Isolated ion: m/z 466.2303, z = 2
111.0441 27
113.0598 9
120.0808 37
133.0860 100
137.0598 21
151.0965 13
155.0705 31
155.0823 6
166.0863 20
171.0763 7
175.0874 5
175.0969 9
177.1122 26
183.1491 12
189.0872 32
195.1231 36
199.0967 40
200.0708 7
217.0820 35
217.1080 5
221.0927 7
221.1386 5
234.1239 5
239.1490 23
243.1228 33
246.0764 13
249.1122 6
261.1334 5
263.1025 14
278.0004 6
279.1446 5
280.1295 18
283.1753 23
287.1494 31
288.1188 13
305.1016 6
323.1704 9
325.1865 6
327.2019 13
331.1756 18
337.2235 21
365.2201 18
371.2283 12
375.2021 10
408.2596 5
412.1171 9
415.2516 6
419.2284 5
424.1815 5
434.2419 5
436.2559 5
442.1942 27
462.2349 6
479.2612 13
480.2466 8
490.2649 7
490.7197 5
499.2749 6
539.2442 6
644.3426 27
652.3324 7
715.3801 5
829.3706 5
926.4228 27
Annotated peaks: immonium F = 120.0808, y1 = 166.0863, a2 = 189.0872, b2 = 217.0820, y2-NH3 = 263.1025, y2 = 280.1295, b3 = 288.1188, internal APGP = 323.1704, internal PIN = 325.1865, internal PGPI = 365.2201, y3-H2O = 375.2021, b5-H2O = 424.1815, b5 = 442.1942, internal PGPIN = 479.2612, y4 = 490.2649, b6 = 539.2442, y6 = 644.3426, b7 = 652.3324, y7 = 715.3801
Best match: SEAPGPINF, probability 0.99
Elemental formula: C42H62N10O14
Precursor error: +1.4 ppm
Bond coverage: 6 of 8
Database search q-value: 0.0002
Residues the ladder does not order: S1-E2, P4-G5

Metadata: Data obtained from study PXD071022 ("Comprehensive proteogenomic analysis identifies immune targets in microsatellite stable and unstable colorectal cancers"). Sample source (organism): Homo sapiens. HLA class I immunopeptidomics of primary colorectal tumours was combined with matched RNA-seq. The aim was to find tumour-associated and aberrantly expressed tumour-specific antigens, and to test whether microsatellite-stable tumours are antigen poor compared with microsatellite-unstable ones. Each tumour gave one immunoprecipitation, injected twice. The sample: material: primary tumor tissue (colon); clinical group: colorectal signet ring cell carcinoma; extract: HLA class I peptides (W6/32 immunoprecipitation). The peptides went into the measurement without being digested by a protease. Data were collected on Orbitrap Ascend.